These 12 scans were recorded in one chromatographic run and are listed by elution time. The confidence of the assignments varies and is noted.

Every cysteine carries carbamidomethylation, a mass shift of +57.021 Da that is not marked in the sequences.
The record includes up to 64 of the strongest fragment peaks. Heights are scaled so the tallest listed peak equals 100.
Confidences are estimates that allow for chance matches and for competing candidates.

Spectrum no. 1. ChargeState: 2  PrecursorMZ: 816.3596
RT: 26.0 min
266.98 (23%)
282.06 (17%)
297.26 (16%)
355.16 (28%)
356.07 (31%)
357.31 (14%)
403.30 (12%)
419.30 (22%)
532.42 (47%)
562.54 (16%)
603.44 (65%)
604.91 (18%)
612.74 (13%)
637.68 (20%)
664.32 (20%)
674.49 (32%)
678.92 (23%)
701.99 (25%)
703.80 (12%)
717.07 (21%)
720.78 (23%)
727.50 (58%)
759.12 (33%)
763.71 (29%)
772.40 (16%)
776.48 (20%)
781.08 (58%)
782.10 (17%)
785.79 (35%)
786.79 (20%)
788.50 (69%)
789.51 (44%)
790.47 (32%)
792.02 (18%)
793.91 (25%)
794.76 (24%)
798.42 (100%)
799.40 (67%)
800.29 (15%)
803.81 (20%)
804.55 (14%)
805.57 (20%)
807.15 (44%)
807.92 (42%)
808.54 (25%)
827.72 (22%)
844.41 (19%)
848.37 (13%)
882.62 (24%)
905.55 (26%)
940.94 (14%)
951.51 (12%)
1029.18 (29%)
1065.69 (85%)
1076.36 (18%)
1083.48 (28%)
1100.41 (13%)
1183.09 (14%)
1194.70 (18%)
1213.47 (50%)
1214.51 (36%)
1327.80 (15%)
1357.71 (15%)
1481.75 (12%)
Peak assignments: 419.30 y4 | 532.42 y5 +I | 603.44 y6 +A | 674.49 y7 +A | 788.50 y8 +N | 951.51 y9 +Y | 1065.69 y10 +N | 1194.70 y11 +Q[Deamidated] | 1357.71 y12 +Y | 844.41 b6 | 1100.41 b9 +NAA | 1213.47 b10 +I | 664.32 b5-NH3 | 1083.48 b9-NH3 | 807.15 prec-H2O^2 | 789.51 y8 13C | 1214.51 b10 13C
Ranked matches:
#1 NCYQ[Deamidated]NYNAAINASK (moderate)
#2 N[Deamidated]CYQNYNAAINASK (very low)
Too few site-determining ions to place the modification firmly.
Neutral mass: 1630.705 Da

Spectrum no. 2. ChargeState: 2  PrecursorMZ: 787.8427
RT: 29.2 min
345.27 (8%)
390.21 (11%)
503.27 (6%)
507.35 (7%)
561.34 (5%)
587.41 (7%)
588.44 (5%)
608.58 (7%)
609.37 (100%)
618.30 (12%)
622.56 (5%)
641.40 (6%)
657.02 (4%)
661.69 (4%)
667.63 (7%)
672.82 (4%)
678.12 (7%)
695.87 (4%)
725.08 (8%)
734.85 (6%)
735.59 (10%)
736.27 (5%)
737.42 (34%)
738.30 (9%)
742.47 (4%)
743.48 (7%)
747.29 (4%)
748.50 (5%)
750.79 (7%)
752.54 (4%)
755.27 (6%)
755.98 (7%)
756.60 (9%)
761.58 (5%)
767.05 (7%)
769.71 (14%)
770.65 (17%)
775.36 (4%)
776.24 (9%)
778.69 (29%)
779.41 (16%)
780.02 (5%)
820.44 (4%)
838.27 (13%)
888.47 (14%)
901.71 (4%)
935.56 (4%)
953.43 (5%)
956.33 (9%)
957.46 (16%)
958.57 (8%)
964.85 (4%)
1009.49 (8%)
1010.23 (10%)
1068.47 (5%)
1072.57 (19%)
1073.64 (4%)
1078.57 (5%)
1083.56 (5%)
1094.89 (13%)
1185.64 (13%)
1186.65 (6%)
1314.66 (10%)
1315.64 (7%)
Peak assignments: 507.35 y4 | 737.42 y6 +N[Deamidated]D | 957.46 y8 +GY | 1072.57 y9 +D | 1185.64 y10 +L | 1314.66 y11 +E | 390.21 b3 +M[Oxidation]IE | 503.27 b4 +L | 618.30 b5 +D | 953.43 b8 +GYN[Deamidated] | 1068.47 b9 +D | 820.44 b7-H2O | 935.56 b8-H2O | 778.69 prec-H2O^2 | 738.30 y6 13C | 958.57 y8 13C | 1073.64 y9 13C | 1186.65 y10 13C | 1315.64 y11 13C
Ranked matches:
#1 M[Oxidation]IELDGYN[Deamidated]DNFAR (very high)
Modifications: oxidation on M1 and deamidation on N8 | Precursor mass error: -0.7 ppm | Share of listed intensity explained: 33% | Cleavages seen: 7 of 12 | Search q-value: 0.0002 | Protein match: Cell division protein FtsZ (ftsZ, A0AAC9QXG7) | Residues: 1-13 | Neutral mass: 1573.671 Da | Order taken from the database: M1-I2, G6-Y7, N10-R13

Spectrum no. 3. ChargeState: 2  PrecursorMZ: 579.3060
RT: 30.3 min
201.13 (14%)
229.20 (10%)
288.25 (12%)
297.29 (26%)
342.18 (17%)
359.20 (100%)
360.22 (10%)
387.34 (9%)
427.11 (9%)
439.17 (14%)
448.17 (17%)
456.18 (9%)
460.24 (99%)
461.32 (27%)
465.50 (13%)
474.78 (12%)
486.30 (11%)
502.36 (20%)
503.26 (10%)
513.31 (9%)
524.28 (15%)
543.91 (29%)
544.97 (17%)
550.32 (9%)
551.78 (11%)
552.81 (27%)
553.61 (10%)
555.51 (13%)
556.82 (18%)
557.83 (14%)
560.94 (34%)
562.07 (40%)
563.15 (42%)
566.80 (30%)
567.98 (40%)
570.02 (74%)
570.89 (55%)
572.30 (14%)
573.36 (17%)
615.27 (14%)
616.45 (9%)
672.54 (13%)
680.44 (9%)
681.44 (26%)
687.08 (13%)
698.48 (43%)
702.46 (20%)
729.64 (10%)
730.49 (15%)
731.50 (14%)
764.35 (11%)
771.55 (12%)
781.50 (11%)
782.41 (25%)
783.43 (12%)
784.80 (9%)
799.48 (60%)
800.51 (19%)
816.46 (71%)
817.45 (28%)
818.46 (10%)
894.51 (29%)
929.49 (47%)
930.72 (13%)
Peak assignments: 359.20 y3 +PDK | 460.24 y4 +T | 573.36 y5 +I | 702.46 y6 +E | 816.46 y7 +N | 929.49 y8 +I | 465.50 y8^2 | 229.20 b2 +N[Deamidated]L | 698.48 b6 | 799.48 b7 +T | 439.17 b4-NH3 | 680.44 b6-H2O | 681.44 b6-NH3 | 781.50 b7-H2O | 782.41 b7-NH3 | 201.13 a2 | 342.18 b3 or y3-NH3 | 570.02 prec-H2O^2 | 360.22 y3 13C | 461.32 y4 13C | 783.43 b7-NH3 13C | 800.51 b7 13C | 817.45 y7 13C
Ranked matches:
#1 N[Deamidated]LINEITPDK (high)
Modifications: deamidation on N1 | Precursor mass error: -0.1 ppm | Share of listed intensity explained: 51% | Cleavages seen: 6 of 9 | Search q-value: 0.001 | Neutral mass: 1156.597 Da | Order taken from the database: N1-L2, P8-K10

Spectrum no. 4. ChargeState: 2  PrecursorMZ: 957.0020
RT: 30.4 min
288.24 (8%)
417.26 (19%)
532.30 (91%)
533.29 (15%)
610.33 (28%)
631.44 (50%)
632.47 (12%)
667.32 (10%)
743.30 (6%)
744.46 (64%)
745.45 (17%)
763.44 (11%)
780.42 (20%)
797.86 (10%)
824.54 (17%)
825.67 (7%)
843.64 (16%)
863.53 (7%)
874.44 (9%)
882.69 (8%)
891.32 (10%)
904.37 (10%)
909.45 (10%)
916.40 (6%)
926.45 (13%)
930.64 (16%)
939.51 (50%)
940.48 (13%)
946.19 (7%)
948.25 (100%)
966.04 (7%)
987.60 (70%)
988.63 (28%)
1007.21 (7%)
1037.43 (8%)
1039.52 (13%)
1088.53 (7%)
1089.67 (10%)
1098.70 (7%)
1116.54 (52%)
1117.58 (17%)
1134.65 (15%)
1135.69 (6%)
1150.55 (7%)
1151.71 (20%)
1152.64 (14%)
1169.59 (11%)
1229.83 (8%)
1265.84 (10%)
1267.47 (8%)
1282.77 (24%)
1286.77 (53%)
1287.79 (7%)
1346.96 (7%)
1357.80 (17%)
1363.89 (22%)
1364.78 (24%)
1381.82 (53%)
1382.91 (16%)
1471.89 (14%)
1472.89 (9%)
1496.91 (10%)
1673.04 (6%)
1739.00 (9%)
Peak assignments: 288.24 y2 +LR | 417.26 y3 +E | 532.30 y4 +N[Deamidated] | 631.44 y5 +V | 744.46 y6 +I | 843.64 y7 +V | 930.64 y8 +S | 987.60 y9 +G | 1116.54 y10 +E | 1229.83 y11 +L | 1286.77 y12 +G | 1357.80 y13 +A | 1471.89 y14 +N | 926.45 b9 | 1169.59 b12 +GSV | 1282.77 b13 +I | 1381.82 b14 +V | 1496.91 b15 +N[Deamidated] | 1739.00 b17 +EL | 1098.70 y10-H2O | 610.33 b6-NH3 | 667.32 b7-NH3 | 780.42 b8-NH3 | 909.45 b9-NH3 | 1151.71 b12-H2O | 1364.78 b14-NH3 | 948.25 prec-H2O^2 | 533.29 y4 13C | 632.47 y5 13C | 745.45 y6 13C | 988.63 y9 13C | 1117.58 y10 13C | 1287.79 y12 13C | 1382.91 b14 13C | 1472.89 y14 13C
Ranked matches:
#1 QIAENAGLEGSVIVN[Deamidated]ELR (very high)
Modifications: deamidation on N15 | Precursor mass error: -0.4 ppm | Share of listed intensity explained: 75% | Cleavages seen: 14 of 17 | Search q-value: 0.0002 | Neutral mass: 1911.989 Da | Order taken from the database: Q1-E4

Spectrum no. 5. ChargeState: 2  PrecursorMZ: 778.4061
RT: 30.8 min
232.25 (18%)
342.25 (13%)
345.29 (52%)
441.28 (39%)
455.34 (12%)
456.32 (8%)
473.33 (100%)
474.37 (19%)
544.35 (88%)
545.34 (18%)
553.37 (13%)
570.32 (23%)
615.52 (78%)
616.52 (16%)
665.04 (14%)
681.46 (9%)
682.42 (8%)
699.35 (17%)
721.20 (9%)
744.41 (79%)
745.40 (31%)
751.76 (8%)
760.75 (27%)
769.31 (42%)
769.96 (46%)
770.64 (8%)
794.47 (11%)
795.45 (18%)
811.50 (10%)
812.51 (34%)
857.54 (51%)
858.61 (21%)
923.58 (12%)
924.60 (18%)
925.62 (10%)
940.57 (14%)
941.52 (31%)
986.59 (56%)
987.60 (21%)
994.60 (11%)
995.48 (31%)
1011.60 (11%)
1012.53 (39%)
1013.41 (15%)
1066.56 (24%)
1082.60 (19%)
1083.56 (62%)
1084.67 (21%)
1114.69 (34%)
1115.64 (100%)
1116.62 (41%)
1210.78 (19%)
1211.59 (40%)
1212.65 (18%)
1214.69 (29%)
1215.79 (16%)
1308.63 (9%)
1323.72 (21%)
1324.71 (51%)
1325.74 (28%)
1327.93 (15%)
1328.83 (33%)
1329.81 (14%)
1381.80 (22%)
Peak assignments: 232.25 y2 +GR | 345.29 y3 +L | 473.33 y4 +Q | 544.35 y5 +A | 615.52 y6 +A | 744.41 y7 +E | 857.54 y8 +L | 986.59 y9 +E | 1115.64 y10 +Q[Deamidated] | 1214.69 y11 +V | 1328.83 y12 +N | 665.04 y12^2 | 342.25 b3 +NLN | 441.28 b4 +V | 570.32 b5 +Q[Deamidated] | 699.35 b6 +E | 812.51 b7 +L | 941.52 b8 +E | 1012.53 b9 +A | 1083.56 b10 +A | 1211.59 b11 +Q | 1324.71 b12 +L | 1381.80 b13 +G | 455.34 y4-H2O | 553.37 b5-NH3 | 681.46 b6-H2O | 794.47 b7-H2O | 795.45 b7-NH3 | 923.58 b8-H2O | 994.60 b9-H2O | 995.48 b9-NH3 | 1066.56 b10-NH3 | 769.31 prec-H2O^2 | 474.37 y4 13C | 545.34 y5 13C | 616.52 y6 13C | 745.40 y7 13C | 858.61 y8 13C | 987.60 y9 13C | 1013.41 b9 13C | 1084.67 b10 13C | 1116.62 y10 13C | 1212.65 b11 13C | 1215.79 y11 13C | 1325.74 b12 13C | 1329.81 y12 13C
Ranked matches:
#1 NLNVQ[Deamidated]ELEAAQLGR (very high)
Modifications: deamidation on Q5 | Precursor mass error: -1.6 ppm | Share of listed intensity explained: 84% | Cleavages seen: 12 of 13 | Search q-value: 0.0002 | Neutral mass: 1554.798 Da | Order taken from the database: N1-L2

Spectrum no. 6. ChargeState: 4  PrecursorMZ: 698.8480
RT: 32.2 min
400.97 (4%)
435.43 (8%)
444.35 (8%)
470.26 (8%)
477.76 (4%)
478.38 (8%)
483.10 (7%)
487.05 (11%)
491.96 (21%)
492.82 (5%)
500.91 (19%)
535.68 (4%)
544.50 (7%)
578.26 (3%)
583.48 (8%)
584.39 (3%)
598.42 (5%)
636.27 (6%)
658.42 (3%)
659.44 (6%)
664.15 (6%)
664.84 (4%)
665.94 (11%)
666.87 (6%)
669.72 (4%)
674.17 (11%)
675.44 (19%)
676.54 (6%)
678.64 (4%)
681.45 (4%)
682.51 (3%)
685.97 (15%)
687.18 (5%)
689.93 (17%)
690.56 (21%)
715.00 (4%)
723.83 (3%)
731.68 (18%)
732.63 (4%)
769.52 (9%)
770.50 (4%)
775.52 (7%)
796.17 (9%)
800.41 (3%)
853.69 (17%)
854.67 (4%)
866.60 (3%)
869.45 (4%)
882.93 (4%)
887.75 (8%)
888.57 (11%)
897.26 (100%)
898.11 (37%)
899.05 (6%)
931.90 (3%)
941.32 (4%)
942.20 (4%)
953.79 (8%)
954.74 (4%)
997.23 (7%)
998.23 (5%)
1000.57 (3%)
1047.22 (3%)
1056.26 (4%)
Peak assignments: 470.26 y4 | 583.48 y5 +L | 769.52 y7 +SV | 674.17 y11^2 | 731.68 y12^2 +D | 796.17 y13^2 +E | 853.69 y14^2 +D | 897.26 y15^2 +S | 953.79 y16^2 +I | 800.41 b7 | 1000.57 b9 +SI | 500.91 b9^2 | 723.83 b13^2 | 675.44 b17^3 | 584.39 y5 13C | 770.50 y7 13C
Ranked matches:
#1 N[Deamidated]GRPM[Oxidation]INSISDEDERYESVLPLIK (moderate)
#2 NGRPM[Oxidation]IN[Deamidated]SISDEDERYESVLPLIK (very low)
Too few site-determining ions to place the modification firmly.
Neutral mass: 2791.363 Da

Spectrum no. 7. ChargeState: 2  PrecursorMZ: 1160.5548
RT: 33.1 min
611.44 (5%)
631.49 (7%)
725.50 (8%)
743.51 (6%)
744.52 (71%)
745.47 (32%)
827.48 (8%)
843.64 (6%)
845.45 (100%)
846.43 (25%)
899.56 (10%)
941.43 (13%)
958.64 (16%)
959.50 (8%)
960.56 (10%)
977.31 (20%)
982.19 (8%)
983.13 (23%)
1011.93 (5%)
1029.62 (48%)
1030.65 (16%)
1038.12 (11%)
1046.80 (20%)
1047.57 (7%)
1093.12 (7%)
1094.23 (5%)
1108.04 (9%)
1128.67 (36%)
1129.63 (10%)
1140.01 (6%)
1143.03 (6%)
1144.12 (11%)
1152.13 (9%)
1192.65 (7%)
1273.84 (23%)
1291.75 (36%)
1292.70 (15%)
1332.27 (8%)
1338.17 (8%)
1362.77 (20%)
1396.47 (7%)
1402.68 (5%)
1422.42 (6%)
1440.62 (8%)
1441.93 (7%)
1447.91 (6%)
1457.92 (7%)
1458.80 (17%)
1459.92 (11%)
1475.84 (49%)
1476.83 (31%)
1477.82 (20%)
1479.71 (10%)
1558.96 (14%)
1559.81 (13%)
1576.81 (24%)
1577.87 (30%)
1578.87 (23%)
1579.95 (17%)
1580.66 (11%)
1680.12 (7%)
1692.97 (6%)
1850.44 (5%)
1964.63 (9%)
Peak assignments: 744.52 y7 | 845.45 y8 +T | 958.64 y9 +L | 1029.62 y10 +A | 1128.67 y11 +V | 1291.75 y12 +Y | 1477.82 y13 +W | 1578.87 y14 +T | 1046.80 y19^2 | 843.64 b8 | 1192.65 b10 +WY | 1362.77 b12 +VA | 1475.84 b13 +L | 1576.81 b14 +T | 827.48 y8-H2O | 725.50 b7-NH3 | 1457.92 b13-H2O | 1458.80 b13-NH3 | 1447.91 a13 | 745.47 y7 13C | 846.43 y8 13C | 959.50 y9 13C | 1030.65 y10 13C | 1129.63 y11 13C | 1292.70 y12 13C | 1459.92 b13-NH3 13C | 1476.83 b13 13C | 1579.95 y14 13C
Ranked matches:
#1 LDQN[Deamidated]GNVTWYVALTPEQADGK (moderate)
#2 LDQNGN[Deamidated]VTWYVALTPEQADGK (very low)
#3 LDQ[Deamidated]NGNVTWYVALTPEQADGK (very low)
Too few site-determining ions to place the modification firmly.
Neutral mass: 2319.095 Da

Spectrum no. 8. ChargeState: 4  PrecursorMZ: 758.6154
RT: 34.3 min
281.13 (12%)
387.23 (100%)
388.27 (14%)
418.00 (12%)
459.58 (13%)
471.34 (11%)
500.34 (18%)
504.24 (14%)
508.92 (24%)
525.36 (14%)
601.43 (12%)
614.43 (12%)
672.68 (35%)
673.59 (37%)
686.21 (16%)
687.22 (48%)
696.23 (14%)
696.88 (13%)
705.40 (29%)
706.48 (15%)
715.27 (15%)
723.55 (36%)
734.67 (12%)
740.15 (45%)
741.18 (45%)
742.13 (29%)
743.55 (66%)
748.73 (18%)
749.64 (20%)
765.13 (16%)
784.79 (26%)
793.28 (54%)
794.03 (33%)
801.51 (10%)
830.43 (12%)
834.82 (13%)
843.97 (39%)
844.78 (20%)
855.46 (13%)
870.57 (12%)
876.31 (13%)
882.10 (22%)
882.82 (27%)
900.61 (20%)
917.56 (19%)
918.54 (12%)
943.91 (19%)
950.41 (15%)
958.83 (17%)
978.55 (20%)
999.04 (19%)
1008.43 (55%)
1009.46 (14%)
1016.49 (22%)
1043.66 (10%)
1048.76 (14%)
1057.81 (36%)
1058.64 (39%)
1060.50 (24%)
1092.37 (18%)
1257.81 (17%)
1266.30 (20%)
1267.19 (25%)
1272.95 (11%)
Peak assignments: 387.23 y3 +PDR | 500.34 y4 +I | 614.43 y5 +N | 830.43 y7 +SE | 917.56 y8 +S | 1016.49 y9 +V | 508.92 y9^2 | 673.59 y12^2 +DDV | 748.73 y20^3 | 687.22 b12^2 | 793.28 b14^2 +LV | 958.83 b17^2 +TDD | 1008.43 b18^2 +V | 1057.81 b19^2 +V | 1266.30 b23^2 | 999.04 b18-H2O^2 | 1048.76 b19-H2O^2 | 743.55 b13^2 or y6 | 388.27 y3 13C | 918.54 y8 13C
Ranked matches:
#1 ADEEDDIRVETVLVTDDVVSSENIPDR via the M+1 peak (very high)
Modifications: none | Share of listed intensity explained: 41% | Cleavages seen: 11 of 26 | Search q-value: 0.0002 | Neutral mass: 3030.432 Da (M+1 peak) | Order taken from the database: A1-I7, R8-V12, L13-V14, S21-E22, P25-R27

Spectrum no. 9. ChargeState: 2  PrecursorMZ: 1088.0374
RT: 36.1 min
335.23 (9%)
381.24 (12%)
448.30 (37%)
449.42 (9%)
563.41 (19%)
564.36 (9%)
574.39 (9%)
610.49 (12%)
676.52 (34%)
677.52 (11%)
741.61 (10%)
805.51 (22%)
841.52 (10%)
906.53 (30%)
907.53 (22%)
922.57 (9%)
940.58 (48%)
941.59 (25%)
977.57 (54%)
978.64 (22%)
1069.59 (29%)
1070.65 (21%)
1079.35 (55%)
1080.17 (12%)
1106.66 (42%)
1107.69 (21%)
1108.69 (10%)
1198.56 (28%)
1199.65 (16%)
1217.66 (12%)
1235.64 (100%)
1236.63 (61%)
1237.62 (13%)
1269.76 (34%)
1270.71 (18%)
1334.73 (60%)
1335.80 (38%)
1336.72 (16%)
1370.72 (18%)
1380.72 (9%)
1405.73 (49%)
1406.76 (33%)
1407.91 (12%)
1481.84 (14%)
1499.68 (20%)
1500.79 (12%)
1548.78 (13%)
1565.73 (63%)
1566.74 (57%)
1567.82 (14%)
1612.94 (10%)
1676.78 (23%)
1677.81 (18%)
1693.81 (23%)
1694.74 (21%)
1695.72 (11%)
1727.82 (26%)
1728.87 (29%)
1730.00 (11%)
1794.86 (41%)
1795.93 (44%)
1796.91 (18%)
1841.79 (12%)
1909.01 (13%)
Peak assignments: 335.23 y3 +GMK | 448.30 y4 +L | 563.41 y5 +D | 676.52 y6 +L | 805.51 y7 +E | 906.53 y8 +T | 977.57 y9 +A | 1106.66 y10 +E | 1235.64 y11 +E | 1334.73 y12 +V | 1405.73 y13 +A | 1565.73 y14 +C | 1693.81 y15 +Q | 1794.86 y16 +T | 381.24 b4 | 610.49 b6 +TQ | 841.52 b8 +CA | 940.58 b9 +V | 1069.59 b10 +E | 1198.56 b11 +E | 1269.76 b12 +A | 1370.72 b13 +T | 1499.68 b14 +E | 1612.94 b15 +L | 1727.82 b16 +D | 1217.66 y11-H2O | 1548.78 y14-NH3 | 1676.78 y15-NH3 | 922.57 b9-H2O | 1481.84 b14-H2O | 1079.35 prec-H2O^2 | 449.42 y4 13C | 564.36 y5 13C | 677.52 y6 13C | 907.53 y8 13C | 941.59 b9 13C | 978.64 y9 13C | 1070.65 b10 13C | 1107.69 y10 13C | 1199.65 b11 13C | 1236.63 y11 13C | 1270.71 b12 13C | 1335.80 y12 13C | 1406.76 y13 13C | 1500.79 b14 13C | 1566.74 y14 13C | 1677.81 y15-NH3 13C | 1694.74 y15 13C | 1728.87 b16 13C | 1795.93 y16 13C
Ranked matches:
#1 PGILTQCAVEEATELDLGMK (very high)
Modifications: only the fixed ones | Precursor mass error: +0.2 ppm | Share of listed intensity explained: 90% | Cleavages seen: 14 of 19 | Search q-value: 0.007 | Protein match: Propanediol dehydratase (pduC, A0AAC9QSZ4) | Residues: 195-214 | Neutral mass: 2174.060 Da | Order taken from the database: P1-L4, G18-K20

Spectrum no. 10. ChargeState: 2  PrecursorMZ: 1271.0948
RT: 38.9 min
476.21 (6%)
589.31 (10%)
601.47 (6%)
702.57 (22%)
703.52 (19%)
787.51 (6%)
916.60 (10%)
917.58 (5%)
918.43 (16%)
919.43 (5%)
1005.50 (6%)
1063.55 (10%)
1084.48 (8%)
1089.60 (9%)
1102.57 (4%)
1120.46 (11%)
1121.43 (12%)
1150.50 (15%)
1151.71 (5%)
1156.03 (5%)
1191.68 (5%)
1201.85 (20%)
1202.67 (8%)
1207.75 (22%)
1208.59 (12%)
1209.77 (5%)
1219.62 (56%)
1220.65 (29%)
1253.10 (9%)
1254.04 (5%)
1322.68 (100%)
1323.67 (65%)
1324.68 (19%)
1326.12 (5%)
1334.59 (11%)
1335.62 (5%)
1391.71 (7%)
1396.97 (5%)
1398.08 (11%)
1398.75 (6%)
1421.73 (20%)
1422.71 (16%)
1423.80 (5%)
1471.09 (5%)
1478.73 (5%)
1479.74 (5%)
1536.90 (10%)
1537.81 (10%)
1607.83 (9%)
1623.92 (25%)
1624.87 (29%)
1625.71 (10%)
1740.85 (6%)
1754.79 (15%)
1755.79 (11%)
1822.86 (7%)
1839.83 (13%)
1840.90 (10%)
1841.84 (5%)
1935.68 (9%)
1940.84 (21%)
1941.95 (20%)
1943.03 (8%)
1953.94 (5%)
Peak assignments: 476.21 y4 | 589.31 y5 +I | 916.60 y8 +DVL | 1063.55 y9 +F | 1150.50 y10 +S | 1207.75 y11 +G | 1322.68 y12 +N[Deamidated] | 1421.73 y13 +V | 1536.90 y14 +D | 1623.92 y15 +S | 1754.79 y16 +M | 1940.84 y18 +GE | 1084.48 y20^2 +LI | 601.47 b6 | 787.51 b8 +GE | 918.43 b9 +M | 1005.50 b10 +S | 1120.46 b11 +D | 1219.62 b12 +V | 1334.59 b13 +N[Deamidated] | 1391.71 b14 +G | 1478.73 b15 +S | 1740.85 b17 +FD | 1839.83 b18 +V | 1102.57 b11-H2O | 1607.83 b16-H2O | 1822.86 b18-NH3 | 1191.68 a12 | 702.57 y13-H2O^2 or y6 | 917.58 y8 13C | 919.43 b9 13C | 1208.59 y11 13C | 1220.65 b12 13C | 1323.67 y12 13C | 1335.62 b13 13C | 1422.71 y13 13C | 1479.74 b15 13C | 1537.81 y14 13C | 1624.87 y15 13C | 1755.79 y16 13C | 1840.90 b18 13C | 1941.95 y18 13C
Ranked matches:
#1 SGVMLIGEMSDVN[Deamidated]GSFDVLIDDAR (high)
Modifications: deamidation on N13 | Precursor mass error: -0.9 ppm | Share of listed intensity explained: 78% | Cleavages seen: 15 of 23 | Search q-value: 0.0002 | Neutral mass: 2540.175 Da | Order taken from the database: S1-M4, G7-E8, D21-R24

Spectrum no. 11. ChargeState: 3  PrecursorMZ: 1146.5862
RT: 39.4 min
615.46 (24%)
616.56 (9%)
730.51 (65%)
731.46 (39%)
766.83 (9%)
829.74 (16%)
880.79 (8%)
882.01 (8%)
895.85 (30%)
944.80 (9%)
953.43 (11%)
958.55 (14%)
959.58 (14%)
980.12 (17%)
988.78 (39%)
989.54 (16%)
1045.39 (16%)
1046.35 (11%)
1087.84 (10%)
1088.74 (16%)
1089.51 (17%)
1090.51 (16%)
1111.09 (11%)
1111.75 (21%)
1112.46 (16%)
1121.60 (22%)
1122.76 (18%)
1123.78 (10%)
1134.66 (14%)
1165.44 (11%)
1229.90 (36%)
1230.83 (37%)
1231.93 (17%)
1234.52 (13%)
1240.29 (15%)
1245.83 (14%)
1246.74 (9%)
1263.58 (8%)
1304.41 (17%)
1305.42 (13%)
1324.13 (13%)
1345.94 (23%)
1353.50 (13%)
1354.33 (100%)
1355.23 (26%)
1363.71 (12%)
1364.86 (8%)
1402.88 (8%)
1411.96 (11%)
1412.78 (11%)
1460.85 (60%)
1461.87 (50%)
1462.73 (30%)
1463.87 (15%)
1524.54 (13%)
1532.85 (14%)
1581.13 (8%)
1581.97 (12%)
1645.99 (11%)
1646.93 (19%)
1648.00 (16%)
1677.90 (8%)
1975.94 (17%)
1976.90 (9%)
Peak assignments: 730.51 y6 | 829.74 y7 +V | 958.55 y8 +E | 1121.60 y9 +Y | 1234.52 y10 +L | 1363.71 y11 +E | 1460.85 y12 +P | 1646.93 y14 +DA | 880.79 y15^2 +L | 1975.94 y17 +TN[Deamidated] | 988.78 y17^2 | 1087.84 y19^2 +VV | 1263.58 b11 | 1677.90 b15 | 895.85 b16^2 +L | 953.43 b17^2 +D | 1240.29 b22^2 | 1354.33 b24^2 +EV | 1402.88 b25^2 +P | 1581.13 b28^2 +LML | 1645.99 b29^2 +E | 615.46 y5-H2O | 616.56 y5-H2O 13C | 731.46 y6 13C | 1122.76 y9 13C | 1364.86 y11 13C | 1648.00 y14 13C
Ranked matches:
#1 ISLFCNVDKDAVVTN[Deamidated]LDAPELYEVPLMLEK via the M+1 peak (moderate)
#2 ISLFCN[Deamidated]VDKDAVVTNLDAPELYEVPLMLEK via the M+1 peak (very low)
Protein match: CTP synthase (pyrG, A0AAC9QYV7) | Residues: 227-256 | Neutral mass: 3436.737 Da (M+1 peak)

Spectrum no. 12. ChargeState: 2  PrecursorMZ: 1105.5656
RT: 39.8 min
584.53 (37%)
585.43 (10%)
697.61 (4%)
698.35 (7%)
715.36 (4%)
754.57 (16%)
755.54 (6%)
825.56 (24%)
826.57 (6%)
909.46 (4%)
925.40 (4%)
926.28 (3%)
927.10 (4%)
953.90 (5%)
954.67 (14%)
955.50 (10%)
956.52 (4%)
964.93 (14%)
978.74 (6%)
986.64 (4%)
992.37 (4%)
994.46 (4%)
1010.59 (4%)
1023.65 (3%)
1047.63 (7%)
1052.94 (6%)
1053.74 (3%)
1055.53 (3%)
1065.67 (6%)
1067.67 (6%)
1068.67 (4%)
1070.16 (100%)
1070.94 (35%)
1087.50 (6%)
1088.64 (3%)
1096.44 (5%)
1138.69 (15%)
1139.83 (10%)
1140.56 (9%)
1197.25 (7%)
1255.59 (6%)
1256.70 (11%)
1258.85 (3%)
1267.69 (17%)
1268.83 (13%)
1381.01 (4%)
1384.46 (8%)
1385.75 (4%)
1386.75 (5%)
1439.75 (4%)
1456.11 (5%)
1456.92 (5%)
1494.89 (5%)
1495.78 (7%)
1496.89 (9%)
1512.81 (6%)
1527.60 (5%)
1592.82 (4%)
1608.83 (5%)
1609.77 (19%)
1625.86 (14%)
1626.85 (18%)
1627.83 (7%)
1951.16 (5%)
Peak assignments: 584.53 y5 | 697.61 y6 +L | 754.57 y7 +G | 825.56 y8 +A | 954.67 y9 +E | 1067.67 y10 +L | 1138.69 y11 +A | 1267.69 y12 +E | 1381.01 y13 +L | 927.10 y17^2 | 715.36 b6 | 1256.70 b11 | 1385.75 b12 +E | 1626.85 b15 +AGL | 1951.16 b18 +PNL | 698.35 b6-NH3 | 925.40 b8-H2O | 1055.53 b9-NH3 | 1439.75 b13-NH3 | 1496.89 b14-NH3 | 1608.83 b15-H2O | 1609.77 b15-NH3 | 585.43 y5 13C | 755.54 y7 13C | 826.57 y8 13C | 926.28 b8-H2O 13C | 955.50 y9 13C | 1068.67 y10 13C | 1139.83 y11 13C | 1268.83 y12 13C | 1627.83 b15 13C
Ranked matches:
#1 DELNNEN[Deamidated]LEALEAGLPNLLK (low)
#2 DELNN[Deamidated]ENLEALEAGLPNLLK (very low)
#3 DELN[Deamidated]NENLEALEAGLPNLLK (very low)
Too few site-determining ions to place the modification firmly.
Neutral mass: 2209.117 Da

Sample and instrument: Origin (species): Eubacterium limosum. Recorded for this sample: strain: ATCC 8486; genome: CP019962.1; material: cells; treatment: gamma-butyrobetaine as growth substrate; dose: 50 mM; medium: defined anaerobic low salt medium. The peptides come from proteins digested with trypsin. The measurements were made on Orbitrap Fusion. Low-resolution MS/MS; allow 0.5 m/z on fragment masses.